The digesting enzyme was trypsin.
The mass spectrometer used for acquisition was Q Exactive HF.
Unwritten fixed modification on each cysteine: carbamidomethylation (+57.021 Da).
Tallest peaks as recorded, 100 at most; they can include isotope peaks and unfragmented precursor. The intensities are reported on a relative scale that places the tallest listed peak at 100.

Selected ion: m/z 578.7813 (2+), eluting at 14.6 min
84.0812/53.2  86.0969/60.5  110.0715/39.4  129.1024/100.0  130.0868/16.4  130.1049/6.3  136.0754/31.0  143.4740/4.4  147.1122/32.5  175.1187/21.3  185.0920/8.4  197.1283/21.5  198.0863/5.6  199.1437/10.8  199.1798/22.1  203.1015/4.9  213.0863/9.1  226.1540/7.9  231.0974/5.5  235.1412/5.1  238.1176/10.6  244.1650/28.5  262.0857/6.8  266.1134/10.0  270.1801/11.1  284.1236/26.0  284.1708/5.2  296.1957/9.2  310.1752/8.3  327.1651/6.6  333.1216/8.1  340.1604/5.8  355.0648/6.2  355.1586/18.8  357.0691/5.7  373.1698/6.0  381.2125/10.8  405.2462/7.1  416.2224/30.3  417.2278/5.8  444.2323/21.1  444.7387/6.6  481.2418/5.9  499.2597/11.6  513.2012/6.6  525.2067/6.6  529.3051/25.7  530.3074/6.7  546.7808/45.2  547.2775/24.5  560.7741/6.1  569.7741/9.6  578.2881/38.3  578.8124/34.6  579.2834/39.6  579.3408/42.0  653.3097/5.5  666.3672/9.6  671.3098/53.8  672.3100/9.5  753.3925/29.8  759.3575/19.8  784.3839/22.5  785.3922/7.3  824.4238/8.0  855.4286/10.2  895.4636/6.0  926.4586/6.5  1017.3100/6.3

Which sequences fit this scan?
GGM[+15.9949]AASHLGPSR, probability 99%

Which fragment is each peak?
m/z 86.0969: imm L/I
m/z 110.0715: imm H
m/z 175.1187: y1
m/z 198.0863: b3-CH4SO
m/z 262.0857: b3
m/z 333.1216: b4
m/z 340.1604: b5-CH4SO
m/z 416.2224: y4
m/z 417.2278: y4 13C
m/z 529.3051: y5
m/z 530.3074: y5 13C
m/z 546.7808: parent-CH4SO++
m/z 547.2775: parent-CH4SO++ 13C
m/z 569.7741: parent-H2O++
m/z 666.3672: y6
m/z 753.3925: y7
m/z 824.4238: y8
m/z 895.4636: y9

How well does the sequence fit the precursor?
The expected m/z is 578.7800, making the error +2.2 ppm.

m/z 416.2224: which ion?
The ion at m/z 416.2224 is y4, corresponding to the last 4 residues (GPSR), charge 1+.

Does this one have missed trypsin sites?
No site was missed.